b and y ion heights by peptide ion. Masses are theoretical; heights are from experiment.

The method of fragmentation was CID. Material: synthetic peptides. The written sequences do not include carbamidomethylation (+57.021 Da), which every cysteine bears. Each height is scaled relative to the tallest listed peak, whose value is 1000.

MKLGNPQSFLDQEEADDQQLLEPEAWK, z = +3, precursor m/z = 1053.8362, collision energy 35
1918.849 20 (b17+)
1803.822 10 (b16+)
1688.795 10 (b15+)
1671.786 30 (y14+)
1617.758 30 (b14+)
1542.743 50 (y13+)
1488.715 40 (b13+)
1471.706 80 (y12+)
1414.158 40 (b25++)
1394.141 20 (y24++)
1378.640 110 (b24++)
1359.673 50 (b12+)
1356.679 90 (y11+)
1314.118 20 (b23++)
1308.609 130 (y22++)
1265.592 810 (b22++)
1260.082 30 (y21++)
1241.652 60 (y10+)
1231.614 100 (b11+)
1201.071 480 (b21++)
1196.053 20 (y20++)
1152.537 30 (y19++)
1144.529 280 (b20++)
1116.587 100 (b10+)
1113.594 110 (y9+)
1087.987 180 (b19++)
1079.003 30 (y18++)
1023.957 170 (b18++)
1022.461 70 (y17++)
1003.503 70 (b9+)
985.535 250 (y8+)
964.947 80 (y16++)
959.928 130 (b17++)
902.415 140 (b16++)
900.918 30 (y15++)
872.451 390 (y7+)
856.435 50 (b8+)
844.901 70 (b15++)
836.397 30 (y14++)
809.383 40 (b14++)
771.875 20 (y13++)
769.403 70 (b7+)
759.367 490 (y6+)
744.861 30 (b13++)
736.357 10 (y12++)
630.325 1000 (y5+)
544.291 50 (b5+)
533.272 10 (y4+)
502.255 10 (b9++)
404.229 70 (y3+)
373.227 20 (b3+)
333.192 30 (y2+)

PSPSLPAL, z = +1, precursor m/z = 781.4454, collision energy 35
684.393 61 (y7+)
650.351 151 (b7+)
597.361 1000 (y6+)
579.314 111 (b6+)
482.261 950 (b5+)
413.276 91 (y4+)
369.177 71 (b4+)
300.192 303 (y3+)
282.145 40 (b3+)

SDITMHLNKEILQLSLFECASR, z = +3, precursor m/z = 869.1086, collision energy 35
1565.799 20 (y13+)
1523.789 40 (b13+)
1436.757 10 (y12+)
1395.730 60 (b12+)
1323.673 80 (y11+)
1282.646 80 (b11+)
1259.643 50 (y21++)
1216.103 250 (b21++)
1210.589 210 (y10+)
1202.130 50 (y20++)
1172.587 430 (b20++)
1169.562 80 (b10+)
1145.588 90 (y19++)
1137.069 140 (b19++)
1095.064 100 (y18++)
1082.530 340 (y9+)
1057.054 490 (b18++)
1040.519 80 (b9+)
1029.544 200 (y17++)
992.532 420 (b17++)
969.446 900 (y8+)
961.014 100 (y16++)
918.998 430 (b16++)
912.424 170 (b8+)
904.472 100 (y15++)
882.414 440 (y7+)
862.456 30 (b15++)
847.451 930 (y14++)
818.940 1000 (b14++)
798.381 210 (b7+)
783.403 110 (y13++)
769.330 950 (y6+)
762.398 570 (b13++)
718.882 100 (y12++)
698.369 270 (b12++)
685.297 120 (b6+)
662.340 80 (y11++)
641.827 150 (b11++)
622.261 300 (y5+)
605.798 60 (y10++)
585.285 80 (b10++)
548.238 30 (b5+)
541.769 40 (y9++)
520.763 40 (b9++)
493.219 160 (y4+)
485.227 50 (y8++)
456.716 30 (b8++)
417.198 30 (b4+)
399.694 50 (b7++)
385.169 20 (y6++)
343.152 40 (b6++)
333.188 40 (y3+)
316.150 20 (b3+)
311.634 10 (y5++)
262.151 30 (y2+)

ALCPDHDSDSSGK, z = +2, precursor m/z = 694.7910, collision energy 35
1242.469 20 (b12+)
1204.453 50 (y11+)
1185.448 30 (b11+)
1098.416 20 (b10+)
1044.423 1000 (y10+)
1011.384 180 (b9+)
947.370 50 (y9+)
896.357 10 (b8+)
832.343 140 (y8+)
809.325 80 (b7+)
659.272 60 (y12++)
602.730 920 (y11++)
580.257 90 (y6+)
522.715 110 (y10++)
493.225 20 (y5+)
474.189 30 (y9++)
416.675 10 (y8++)
378.198 170 (y4+)
345.159 160 (b3+)
291.166 20 (y3+)

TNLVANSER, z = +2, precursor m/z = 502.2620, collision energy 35
829.405 30 (b8+)
788.426 440 (y7+)
700.362 20 (b7+)
675.342 730 (y6+)
613.330 20 (b6+)
576.274 1000 (y5+)
451.738 30 (y8++)
428.250 360 (b4+)
394.717 60 (y7++)
391.194 60 (y3+)
338.175 10 (y6++)
329.182 410 (b3+)
304.162 40 (y2+)
216.098 340 (b2+)
175.119 40 (y1+)